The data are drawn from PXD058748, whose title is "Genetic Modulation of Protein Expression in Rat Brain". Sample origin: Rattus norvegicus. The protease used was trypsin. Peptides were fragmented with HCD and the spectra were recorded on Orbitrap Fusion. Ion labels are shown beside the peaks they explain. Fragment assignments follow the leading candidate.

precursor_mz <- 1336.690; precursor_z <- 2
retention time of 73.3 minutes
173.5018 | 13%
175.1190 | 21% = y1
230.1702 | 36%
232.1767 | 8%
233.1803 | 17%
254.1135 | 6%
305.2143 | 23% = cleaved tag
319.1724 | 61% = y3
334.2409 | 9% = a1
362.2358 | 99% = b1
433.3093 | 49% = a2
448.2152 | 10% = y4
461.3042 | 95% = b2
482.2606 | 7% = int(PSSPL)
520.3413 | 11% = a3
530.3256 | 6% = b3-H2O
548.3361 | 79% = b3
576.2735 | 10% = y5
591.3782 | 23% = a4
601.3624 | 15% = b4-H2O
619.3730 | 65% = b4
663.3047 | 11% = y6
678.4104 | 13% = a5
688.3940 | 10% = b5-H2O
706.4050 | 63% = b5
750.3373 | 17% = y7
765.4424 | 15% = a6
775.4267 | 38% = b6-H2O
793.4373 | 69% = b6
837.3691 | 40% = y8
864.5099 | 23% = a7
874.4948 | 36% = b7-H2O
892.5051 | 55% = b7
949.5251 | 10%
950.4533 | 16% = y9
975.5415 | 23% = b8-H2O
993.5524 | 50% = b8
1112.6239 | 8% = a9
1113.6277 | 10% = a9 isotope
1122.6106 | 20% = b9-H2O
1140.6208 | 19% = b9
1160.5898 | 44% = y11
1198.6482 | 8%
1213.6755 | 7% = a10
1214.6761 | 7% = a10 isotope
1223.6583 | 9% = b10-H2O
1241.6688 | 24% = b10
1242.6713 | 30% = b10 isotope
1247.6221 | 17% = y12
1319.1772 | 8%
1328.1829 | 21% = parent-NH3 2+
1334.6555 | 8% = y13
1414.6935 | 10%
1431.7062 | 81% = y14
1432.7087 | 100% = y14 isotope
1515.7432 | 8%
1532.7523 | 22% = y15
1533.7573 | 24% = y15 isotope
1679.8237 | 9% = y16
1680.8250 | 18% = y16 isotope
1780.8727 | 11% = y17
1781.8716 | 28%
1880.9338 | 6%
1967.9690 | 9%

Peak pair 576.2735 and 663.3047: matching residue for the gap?
The gap comes to 87.0312. The residue that fits is serine (S), residue mass 87.0320.

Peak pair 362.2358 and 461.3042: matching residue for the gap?
Peak-to-peak difference 99.0684; matches valine (V), residue mass 99.0684.

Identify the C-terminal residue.
R (arginine).

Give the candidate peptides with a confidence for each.
[TMTpro]-GVSASSVTFTPSSPLLSSSQEGSR
ID confidence: 99%

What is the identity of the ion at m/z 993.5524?
Peak m/z 993.5524 -> b8: the first 8 residues (GVSASSVT), charge 1+.

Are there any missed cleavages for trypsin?
None.